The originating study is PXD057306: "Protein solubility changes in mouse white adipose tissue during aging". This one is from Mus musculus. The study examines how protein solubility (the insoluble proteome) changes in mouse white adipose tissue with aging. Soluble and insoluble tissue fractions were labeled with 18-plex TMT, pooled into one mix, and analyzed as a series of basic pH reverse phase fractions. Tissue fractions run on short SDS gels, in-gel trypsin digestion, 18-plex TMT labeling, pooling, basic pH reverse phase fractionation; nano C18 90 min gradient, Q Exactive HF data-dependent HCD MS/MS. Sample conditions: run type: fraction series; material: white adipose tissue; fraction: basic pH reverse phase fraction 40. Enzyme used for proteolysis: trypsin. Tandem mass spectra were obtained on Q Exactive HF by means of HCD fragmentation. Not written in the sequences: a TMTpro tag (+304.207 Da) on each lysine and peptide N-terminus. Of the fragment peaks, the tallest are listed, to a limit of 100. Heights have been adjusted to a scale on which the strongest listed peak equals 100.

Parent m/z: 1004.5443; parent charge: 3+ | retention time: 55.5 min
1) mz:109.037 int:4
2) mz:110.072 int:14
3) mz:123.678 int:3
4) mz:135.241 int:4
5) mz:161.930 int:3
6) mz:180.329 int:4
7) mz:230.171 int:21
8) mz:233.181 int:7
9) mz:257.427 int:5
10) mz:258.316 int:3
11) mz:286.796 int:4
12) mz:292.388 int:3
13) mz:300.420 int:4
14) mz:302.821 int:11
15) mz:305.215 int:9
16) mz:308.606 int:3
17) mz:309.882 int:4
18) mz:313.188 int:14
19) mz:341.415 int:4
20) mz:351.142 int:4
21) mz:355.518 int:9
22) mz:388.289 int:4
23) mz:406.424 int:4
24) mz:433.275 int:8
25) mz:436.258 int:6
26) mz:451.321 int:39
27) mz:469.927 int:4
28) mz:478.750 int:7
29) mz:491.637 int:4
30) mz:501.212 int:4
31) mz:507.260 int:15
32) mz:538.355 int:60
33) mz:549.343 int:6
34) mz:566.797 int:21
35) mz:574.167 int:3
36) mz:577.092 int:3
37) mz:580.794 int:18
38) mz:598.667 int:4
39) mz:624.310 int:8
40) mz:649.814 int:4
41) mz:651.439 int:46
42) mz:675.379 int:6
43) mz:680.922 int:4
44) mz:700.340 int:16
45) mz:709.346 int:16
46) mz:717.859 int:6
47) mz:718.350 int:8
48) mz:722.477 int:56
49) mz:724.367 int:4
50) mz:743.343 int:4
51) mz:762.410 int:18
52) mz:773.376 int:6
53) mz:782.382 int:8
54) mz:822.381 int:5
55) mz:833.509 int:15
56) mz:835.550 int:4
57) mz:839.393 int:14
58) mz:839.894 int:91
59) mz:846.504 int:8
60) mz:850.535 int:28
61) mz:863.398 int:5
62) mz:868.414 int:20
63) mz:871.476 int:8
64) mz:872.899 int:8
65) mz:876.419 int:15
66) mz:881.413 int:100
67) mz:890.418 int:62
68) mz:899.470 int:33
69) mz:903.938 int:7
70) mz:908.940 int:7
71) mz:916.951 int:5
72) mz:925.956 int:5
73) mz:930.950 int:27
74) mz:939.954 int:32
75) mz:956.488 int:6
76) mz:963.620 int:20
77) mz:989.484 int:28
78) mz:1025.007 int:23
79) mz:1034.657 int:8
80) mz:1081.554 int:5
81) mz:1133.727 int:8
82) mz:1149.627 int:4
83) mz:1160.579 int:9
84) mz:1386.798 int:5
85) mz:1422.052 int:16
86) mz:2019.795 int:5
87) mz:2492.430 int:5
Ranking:
1) QQNSHGGFSSTQDTVVALQALSK, probability 0.99
Molecular formula: C117[13C]14H213N33[15N]4O43
Calculated monoisotopic mass: 3010.5969 Da
Intensity explained: 72%
Backbone bonds with an ion: 20 of 22
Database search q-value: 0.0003
Source protein: Pregnancy zone protein (Pzp, Q61838)
Residues: 1259-1281
Taxon: Mus musculus
Matched peaks:
m/z 110.07: immonium H
m/z 305.22: tag ion
m/z 313.19: internal ALQ
m/z 433.28: b1
m/z 451.32: y1
m/z 478.75: b6^2
m/z 507.26: b7^2
m/z 538.36: y2
m/z 580.79: b8^2
m/z 624.31: b9^2
m/z 651.44: y3
m/z 675.38: b3
m/z 709.35: b11-H2O^2
m/z 718.35: b11^2
m/z 722.48: y4
m/z 762.41: b4
m/z 773.38: b12-H2O^2
m/z 782.38: b12^2
m/z 833.51: y5-NH3
m/z 839.89: b13^2
m/z 850.54: y5
m/z 871.48: a5
m/z 881.41: b14-H2O^2
m/z 890.42: b14^2
m/z 899.47: b5
m/z 930.95: b15-H2O^2
m/z 939.95: b15^2
m/z 956.49: b6
m/z 963.62: y6
m/z 989.48: b16^2
m/z 1025.01: b17^2
m/z 1034.66: y7
m/z 1081.55: b18^2
m/z 1133.73: y8
m/z 1160.58: b8